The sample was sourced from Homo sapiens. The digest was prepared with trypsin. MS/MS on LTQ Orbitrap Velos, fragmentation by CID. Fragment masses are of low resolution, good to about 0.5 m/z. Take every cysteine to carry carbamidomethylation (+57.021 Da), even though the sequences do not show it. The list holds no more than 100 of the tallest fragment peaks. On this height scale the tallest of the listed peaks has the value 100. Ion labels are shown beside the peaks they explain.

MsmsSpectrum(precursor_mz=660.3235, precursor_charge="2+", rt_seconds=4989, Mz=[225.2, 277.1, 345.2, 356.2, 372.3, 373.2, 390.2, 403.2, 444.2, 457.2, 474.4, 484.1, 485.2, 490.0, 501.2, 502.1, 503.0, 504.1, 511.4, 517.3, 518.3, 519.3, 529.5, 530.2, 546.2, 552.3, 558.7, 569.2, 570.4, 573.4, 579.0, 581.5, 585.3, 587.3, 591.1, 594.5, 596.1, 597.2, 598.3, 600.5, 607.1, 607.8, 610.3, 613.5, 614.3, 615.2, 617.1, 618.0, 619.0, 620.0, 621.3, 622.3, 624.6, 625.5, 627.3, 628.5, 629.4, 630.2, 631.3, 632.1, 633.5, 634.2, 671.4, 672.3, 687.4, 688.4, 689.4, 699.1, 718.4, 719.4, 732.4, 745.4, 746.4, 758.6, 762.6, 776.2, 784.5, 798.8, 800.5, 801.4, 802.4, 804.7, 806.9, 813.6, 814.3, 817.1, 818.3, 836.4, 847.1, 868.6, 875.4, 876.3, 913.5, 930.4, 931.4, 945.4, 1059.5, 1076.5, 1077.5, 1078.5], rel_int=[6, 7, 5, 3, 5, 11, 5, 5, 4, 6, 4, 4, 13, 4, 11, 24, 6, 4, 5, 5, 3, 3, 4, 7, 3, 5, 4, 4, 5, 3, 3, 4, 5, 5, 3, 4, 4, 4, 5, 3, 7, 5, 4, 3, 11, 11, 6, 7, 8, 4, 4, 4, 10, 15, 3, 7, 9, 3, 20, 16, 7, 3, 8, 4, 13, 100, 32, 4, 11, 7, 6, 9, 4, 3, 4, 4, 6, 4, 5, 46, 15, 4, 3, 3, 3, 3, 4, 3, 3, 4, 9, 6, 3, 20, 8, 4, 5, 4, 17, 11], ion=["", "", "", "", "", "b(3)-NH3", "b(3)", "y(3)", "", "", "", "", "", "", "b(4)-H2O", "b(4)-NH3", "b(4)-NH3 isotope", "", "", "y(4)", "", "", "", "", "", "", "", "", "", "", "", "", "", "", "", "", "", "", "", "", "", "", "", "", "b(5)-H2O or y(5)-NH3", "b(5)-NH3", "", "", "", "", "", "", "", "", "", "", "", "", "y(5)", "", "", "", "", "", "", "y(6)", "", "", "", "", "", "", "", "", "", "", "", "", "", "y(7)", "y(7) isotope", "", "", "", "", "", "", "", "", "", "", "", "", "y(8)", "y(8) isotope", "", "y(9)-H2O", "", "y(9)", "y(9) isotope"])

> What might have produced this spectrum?
1) QNFEIGNNFAR[Label:13C(6)15N(4)]: 99%

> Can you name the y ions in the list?
y3, y4, y5, y6, y7, y8 and y9.

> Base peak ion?
The signal at m/z 688.4 corresponds to y(6), namely the last 6 residues (GNNFAR), charge 1+.

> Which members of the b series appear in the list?
b3.

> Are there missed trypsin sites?
No.